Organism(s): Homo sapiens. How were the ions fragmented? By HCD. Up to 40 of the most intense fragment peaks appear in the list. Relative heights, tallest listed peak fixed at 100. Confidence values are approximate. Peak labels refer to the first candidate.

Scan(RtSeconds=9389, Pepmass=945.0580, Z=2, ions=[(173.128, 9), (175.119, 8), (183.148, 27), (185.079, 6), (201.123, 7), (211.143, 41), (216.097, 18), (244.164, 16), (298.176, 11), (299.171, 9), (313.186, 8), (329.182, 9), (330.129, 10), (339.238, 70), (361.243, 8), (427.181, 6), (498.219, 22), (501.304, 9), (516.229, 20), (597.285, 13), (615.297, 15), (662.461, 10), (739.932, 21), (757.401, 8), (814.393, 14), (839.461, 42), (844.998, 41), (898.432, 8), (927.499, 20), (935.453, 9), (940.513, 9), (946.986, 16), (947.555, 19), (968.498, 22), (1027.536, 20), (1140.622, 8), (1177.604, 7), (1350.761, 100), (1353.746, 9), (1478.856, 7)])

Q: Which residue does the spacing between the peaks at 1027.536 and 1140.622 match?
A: Here the gap is 113.086, a match for leucine or isoleucine (L/I) with its residue mass of 113.084.

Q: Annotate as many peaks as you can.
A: 244.164 [y2], 839.461 [y8], 940.513 [y9], 1027.536 [y10], 1140.622 [y11], 1350.761 [y13], 1478.856 [y14], 739.932 [y14++], 844.998 [y16++], 201.123 [b2], 298.176 [b3], 173.128 [a2], 339.238 [PIK internal], 662.461 [PIKPLI internal]

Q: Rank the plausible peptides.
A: TVPIKPLISTPPVSSQPK 99%

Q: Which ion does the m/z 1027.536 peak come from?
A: At m/z 1027.536: y10, corresponding to the last 10 residues (STPPVSSQPK), charge 1+.

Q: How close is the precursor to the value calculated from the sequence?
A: -1.0 ppm, based on a calculated m/z of 945.0590.

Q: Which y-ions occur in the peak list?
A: y2, y8, y9, y10, y11, y13, y14 and y16.

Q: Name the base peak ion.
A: Peak m/z 1350.761 -> y13: the last 13 residues (PLISTPPVSSQPK), charge 1+.